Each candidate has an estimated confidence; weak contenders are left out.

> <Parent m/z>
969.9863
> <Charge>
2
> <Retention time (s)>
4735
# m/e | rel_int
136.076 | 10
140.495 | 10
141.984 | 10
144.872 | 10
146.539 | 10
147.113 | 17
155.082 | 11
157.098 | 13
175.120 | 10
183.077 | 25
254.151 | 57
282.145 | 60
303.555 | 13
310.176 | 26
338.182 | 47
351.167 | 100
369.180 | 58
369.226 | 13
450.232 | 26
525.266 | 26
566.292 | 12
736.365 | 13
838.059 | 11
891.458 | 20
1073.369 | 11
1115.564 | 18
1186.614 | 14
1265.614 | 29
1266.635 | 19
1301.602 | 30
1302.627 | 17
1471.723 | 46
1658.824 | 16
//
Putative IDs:
1. [+27.9949]-GPVSVGIDASHSSFFLYK	probable, 90%
Mods: formylation on the N-terminus; Monoisotopic mass: 1937.9523 Da; Intensity explained: 63%; Backbone bonds with an ion: 8 of 17; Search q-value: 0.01; From protein: Cathepsin S (CTSS, P25326); Species: Bos taurus
Labelled peaks: 351.167 -> b4-18; 282.145 -> b3; 369.180 -> b4; 254.151 -> a3; 1471.723 -> y13; 525.266 -> b6; 310.176 -> y2; 450.232 -> b5-18; 183.077 -> b2; 891.458 -> y7; 147.113 -> y1; 157.098 -> internal VG; 736.365 -> y13^2+; 155.082 -> a2; 136.076 -> imm(Y)

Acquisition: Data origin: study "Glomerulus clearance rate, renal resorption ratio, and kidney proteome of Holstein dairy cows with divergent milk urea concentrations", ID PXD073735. The specimen is from Bos taurus. Digestion enzyme: trypsin. Run on Q Exactive HF.